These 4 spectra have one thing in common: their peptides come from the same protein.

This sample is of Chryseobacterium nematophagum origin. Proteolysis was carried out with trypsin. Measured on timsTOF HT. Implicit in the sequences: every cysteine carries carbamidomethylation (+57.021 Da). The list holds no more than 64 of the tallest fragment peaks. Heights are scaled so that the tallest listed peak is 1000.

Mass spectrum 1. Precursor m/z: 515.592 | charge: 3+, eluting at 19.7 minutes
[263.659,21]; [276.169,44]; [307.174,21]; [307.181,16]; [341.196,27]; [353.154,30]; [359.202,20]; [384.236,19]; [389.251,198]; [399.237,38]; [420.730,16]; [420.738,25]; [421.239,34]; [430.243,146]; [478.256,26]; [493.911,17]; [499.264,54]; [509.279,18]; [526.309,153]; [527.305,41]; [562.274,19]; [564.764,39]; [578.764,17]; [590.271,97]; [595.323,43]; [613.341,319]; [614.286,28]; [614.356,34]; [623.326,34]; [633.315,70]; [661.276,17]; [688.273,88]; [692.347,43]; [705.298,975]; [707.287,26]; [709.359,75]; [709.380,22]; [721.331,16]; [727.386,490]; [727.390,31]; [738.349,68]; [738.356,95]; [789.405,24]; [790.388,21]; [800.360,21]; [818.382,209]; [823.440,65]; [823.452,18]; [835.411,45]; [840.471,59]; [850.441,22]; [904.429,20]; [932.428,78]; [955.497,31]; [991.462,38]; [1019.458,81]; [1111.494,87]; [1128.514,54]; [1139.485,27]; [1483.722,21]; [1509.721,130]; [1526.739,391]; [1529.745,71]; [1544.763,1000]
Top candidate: RTTACDINSHITR
Confidence: 99%
Annotated peaks:
y4^2	263.659
y2	276.169
y5^2	307.174
b3-H2O	341.196
b6^2	353.154
b3	359.202
y3	389.251
y7^2	420.738
b4	430.243
y8^2	478.256
y4-NH3	509.279
y4	526.309
a5	562.274
b10^2	578.764
b5	590.271
y5	613.341
b6-NH3	688.273
b6	705.298
y6-H2O	709.380
y6	727.386
a7	790.388
b7	818.382
y7-NH3	823.440
y7	840.471
a8	904.429
b8	932.428
y8	955.497
a9	991.462
b9	1019.458
b10-NH3	1139.485
parent	1544.763

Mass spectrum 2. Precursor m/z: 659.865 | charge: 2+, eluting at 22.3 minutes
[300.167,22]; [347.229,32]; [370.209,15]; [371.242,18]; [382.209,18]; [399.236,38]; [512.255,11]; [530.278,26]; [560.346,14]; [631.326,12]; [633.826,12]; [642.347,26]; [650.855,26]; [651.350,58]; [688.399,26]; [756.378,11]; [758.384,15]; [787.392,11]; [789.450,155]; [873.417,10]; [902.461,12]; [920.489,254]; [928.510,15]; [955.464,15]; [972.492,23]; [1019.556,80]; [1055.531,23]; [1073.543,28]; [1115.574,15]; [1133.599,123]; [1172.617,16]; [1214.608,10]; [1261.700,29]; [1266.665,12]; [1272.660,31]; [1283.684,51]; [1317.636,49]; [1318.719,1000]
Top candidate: GKNVMTQNVTVK
Confidence: 99%
Annotated peaks:
b3	300.167
y3	347.229
a4	371.242
b4-NH3	382.209
b4	399.236
b5	530.278
y5	560.346
b6	631.326
parent-H2O^2	650.855
parent-NH3^2	651.350
y6	688.399
y7	789.450
b8	873.417
y8	920.489
b9-NH3	955.464
b9	972.492
y9	1019.556
b10-H2O	1055.531
b10	1073.543
y10	1133.599
b11	1172.617
y11	1261.700
parent	1318.719

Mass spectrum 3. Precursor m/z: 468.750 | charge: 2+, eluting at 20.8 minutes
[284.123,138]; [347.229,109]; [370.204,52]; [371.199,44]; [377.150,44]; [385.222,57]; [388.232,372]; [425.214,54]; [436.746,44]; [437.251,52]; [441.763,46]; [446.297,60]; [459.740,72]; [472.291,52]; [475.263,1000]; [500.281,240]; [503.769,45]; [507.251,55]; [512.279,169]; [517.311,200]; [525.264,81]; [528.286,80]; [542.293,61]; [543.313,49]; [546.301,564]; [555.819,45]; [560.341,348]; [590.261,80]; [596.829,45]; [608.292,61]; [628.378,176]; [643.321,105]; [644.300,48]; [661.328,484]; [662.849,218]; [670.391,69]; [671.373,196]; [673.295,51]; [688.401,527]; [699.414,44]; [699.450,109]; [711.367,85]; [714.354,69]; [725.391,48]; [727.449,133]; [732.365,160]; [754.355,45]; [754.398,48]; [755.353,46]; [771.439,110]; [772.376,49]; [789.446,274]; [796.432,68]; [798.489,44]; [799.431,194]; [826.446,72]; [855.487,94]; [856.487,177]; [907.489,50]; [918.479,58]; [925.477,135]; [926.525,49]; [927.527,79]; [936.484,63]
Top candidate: M[+15.9949]TQNVTVK
Confidence: 99%
Annotated peaks:
y3	347.229
b3	377.150
parent-CH4SO^2	436.746
y4	446.297
parent-H2O^2	459.740
y5-NH3	543.313
y5	560.341
b5	590.261
y6-H2O	670.391
y6-NH3	671.373
b6-H2O	673.295
y6	688.401
y7-H2O	771.439
y7	789.446
parent	936.484

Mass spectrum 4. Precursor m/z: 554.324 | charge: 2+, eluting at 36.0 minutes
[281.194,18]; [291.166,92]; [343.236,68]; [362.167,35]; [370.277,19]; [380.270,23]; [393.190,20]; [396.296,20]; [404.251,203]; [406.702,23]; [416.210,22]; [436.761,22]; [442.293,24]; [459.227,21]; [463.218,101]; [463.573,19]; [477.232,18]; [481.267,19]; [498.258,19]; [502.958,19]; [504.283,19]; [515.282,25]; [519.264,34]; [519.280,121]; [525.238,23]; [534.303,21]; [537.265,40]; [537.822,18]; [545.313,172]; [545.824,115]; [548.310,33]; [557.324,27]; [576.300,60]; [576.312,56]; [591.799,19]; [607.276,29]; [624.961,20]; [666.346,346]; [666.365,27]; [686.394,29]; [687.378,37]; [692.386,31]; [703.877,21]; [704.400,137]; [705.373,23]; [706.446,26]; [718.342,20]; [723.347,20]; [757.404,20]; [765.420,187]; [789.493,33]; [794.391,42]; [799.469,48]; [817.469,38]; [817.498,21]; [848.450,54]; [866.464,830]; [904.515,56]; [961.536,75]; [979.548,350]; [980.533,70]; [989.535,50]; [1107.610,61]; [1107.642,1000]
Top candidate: KLTVFDISGK
Confidence: 99%
Annotated peaks:
y3	291.166
b3	343.236
y4	404.251
TVFD internal	463.218
b9^2	481.267
y5	519.280
y6	666.346
b6-H2O	686.394
b6-NH3	687.378
b6	704.400
y7	765.420
b7-H2O	799.469
y8-H2O	848.450
y8	866.464
b8	904.515
b9	961.536
y9	979.548
parent	1107.642

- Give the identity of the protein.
  T9SS C-terminal target domain-containing protein (D1632_00030, A0A3M7LGI3).

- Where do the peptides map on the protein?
  RTTACDINSHITR (127-139), KLTVFDISGK (330-339), GKNVMTQNVTVK (338-349), MTQNVTVK (342-349).

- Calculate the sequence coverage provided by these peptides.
  They cover 33 of 388 residues (9%).